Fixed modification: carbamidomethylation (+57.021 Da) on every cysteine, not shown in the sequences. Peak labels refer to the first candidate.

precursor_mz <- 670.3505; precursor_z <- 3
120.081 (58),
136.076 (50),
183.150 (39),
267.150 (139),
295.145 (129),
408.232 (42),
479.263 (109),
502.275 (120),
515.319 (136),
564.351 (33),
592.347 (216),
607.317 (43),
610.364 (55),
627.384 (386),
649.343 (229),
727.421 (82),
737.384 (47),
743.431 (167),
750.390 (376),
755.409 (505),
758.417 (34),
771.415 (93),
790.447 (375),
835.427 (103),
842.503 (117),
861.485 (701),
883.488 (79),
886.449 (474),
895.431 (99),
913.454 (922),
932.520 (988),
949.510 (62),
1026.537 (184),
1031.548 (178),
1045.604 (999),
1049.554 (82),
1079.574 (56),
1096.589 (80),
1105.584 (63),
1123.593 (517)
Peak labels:
* 120.08 = immonium F
* 136.08 = immonium Y
* 479.26 = b_4
* 502.28 = y_4
* 564.35 = a_5
* 592.35 = b_5
* 649.34 = y_5
* 750.39 = y_6
* 755.41 = b_6
* 886.45 = b_7
* 913.45 = y_7
* 1026.54 = y_8
* 1096.59 = b_9
* 1105.58 = y_9-18
* 1123.59 = y_9
Peptide: HLEVLYMPIYTFAQQR
Reliability: very strong
Other candidates: none found
Mods: none
Formula: C94H141N23O24S
Precursor error: +2.8 ppm
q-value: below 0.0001
Protein: Kelch motif domain-containing protein (BN1205_010650, V4Z769)
Observed mass: 2008.030 Da
Residues whose order the peaks leave open: H1-V4, A13-R16
Probable co-eluting peptide: FFLAAYPLLER, charge 2, m/z 670.38; its peaks: b_2 295.15, b_3 408.23, y_5 627.38, y_6 790.45, y_7 861.49, y_8 932.52, y_9 1045.60

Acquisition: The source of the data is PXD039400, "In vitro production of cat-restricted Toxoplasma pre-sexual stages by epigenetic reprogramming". Organisms in this study: Homo sapiens and Toxoplasma gondii RH. Sample details: strain: RH AP2XII-1 mAID / AP2XI-2 mAID; material: infected human foreskin fibroblast cells; genotype: AP2XII-1 and AP2XI-2 conditional double knockdown (auxin-inducible degron); treatment: indole-3-acetic acid (AP2 depletion); time: 48 h; medium: DMEM with 10% fetal bovine serum. Proteins were subjected to digestion with trypsin. MS instrument: Q Exactive HF.